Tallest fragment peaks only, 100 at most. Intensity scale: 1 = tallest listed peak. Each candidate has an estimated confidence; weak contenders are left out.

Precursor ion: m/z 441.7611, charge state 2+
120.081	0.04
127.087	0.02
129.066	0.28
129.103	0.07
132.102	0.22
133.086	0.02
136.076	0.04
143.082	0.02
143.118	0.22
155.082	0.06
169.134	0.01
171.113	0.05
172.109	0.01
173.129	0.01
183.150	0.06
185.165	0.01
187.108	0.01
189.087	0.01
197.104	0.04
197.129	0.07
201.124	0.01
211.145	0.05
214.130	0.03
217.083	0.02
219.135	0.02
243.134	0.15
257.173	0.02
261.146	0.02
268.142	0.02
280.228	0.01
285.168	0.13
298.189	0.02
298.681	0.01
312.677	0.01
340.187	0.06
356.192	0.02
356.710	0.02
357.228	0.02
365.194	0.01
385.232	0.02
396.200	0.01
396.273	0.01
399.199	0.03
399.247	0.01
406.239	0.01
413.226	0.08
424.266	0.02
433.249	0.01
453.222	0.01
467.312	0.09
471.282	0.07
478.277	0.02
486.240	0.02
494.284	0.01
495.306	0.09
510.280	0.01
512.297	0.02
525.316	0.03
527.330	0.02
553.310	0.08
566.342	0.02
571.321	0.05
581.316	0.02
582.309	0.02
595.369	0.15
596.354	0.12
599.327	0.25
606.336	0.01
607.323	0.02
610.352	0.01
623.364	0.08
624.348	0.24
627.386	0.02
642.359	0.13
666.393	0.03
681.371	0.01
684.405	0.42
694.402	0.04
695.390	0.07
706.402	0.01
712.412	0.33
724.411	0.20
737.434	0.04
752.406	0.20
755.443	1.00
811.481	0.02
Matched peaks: 132.102 [y1+], 143.118 [a2+], 171.113 [b2+], 201.124 [y2-H2O+], 219.135 [y2+], 356.192 [y3+], 356.710 [y6++], 357.228 [internal ISR], 433.249 [parent-NH3++], 494.284 [y4-H2O+], 512.297 [y4+], 527.330 [b5+], 581.316 [y5-H2O+], 599.327 [y5+], 694.402 [y6-H2O+], 695.390 [y6-NH3+], 712.412 [y6+], 811.481 [y7+]
Proposed peptides:
  AVISRHSL 0.99
Elemental formula: C38H67N13O11; Theoretical neutral mass: 881.5083 Da; Precursor error: -0.7 ppm; Matched intensity: 22%; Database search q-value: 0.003; From protein: Multidrug resistance-associated protein 1 (ABCC1, P33527)

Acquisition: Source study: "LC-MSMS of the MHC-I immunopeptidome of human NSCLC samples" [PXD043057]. In terms of species, the sample is from Homo sapiens. The sample: material: lung tumor tissue; clinical group: non-small cell lung carcinoma; extract: MHC class I immunoprecipitation (W6/32), eluted peptides. The analysis was done without digesting the sample with a protease. The data come from orbitrap.